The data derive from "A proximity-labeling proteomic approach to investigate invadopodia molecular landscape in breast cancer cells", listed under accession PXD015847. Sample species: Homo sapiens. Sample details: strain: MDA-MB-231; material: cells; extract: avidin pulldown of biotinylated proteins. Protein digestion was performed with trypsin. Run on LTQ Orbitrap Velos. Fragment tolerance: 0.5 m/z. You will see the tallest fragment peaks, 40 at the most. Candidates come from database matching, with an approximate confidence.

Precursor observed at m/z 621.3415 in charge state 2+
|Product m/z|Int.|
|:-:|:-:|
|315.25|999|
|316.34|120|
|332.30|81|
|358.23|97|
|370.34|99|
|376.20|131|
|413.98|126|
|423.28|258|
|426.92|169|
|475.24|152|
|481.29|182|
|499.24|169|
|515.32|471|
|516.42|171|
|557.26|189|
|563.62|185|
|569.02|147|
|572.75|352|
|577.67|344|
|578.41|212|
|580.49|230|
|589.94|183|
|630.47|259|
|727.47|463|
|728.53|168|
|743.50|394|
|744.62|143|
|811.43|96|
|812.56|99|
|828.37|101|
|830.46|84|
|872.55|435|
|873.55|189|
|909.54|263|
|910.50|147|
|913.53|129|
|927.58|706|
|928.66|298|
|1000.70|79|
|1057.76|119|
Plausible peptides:
1. PSGKELDTVPAK | firm, 99%
PTMs: none; Formula: C54H92N14O19; Calculated mass: 1240.6663 Da; Precursor error: +1.7 ppm; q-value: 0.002; Neutral mass: 1240.668 Da
Ion assignments: {"315.25": "y3", "370.34": "b4", "481.29": "b5-H2O", "499.24": "b5", "515.32": "y5", "516.42": "y5 M+1", "572.75": "y11²⁺", "630.47": "y6", "727.47": "b7", "728.53": "b7 M+1", "743.50": "y7", "744.62": "y7 M+1", "811.43": "b8-NH3", "828.37": "b8", "872.55": "y8", "873.55": "y8 M+1", "909.54": "b9-H2O", "927.58": "b9", "928.66": "b9 M+1", "1000.70": "y9", "1057.76": "y10"}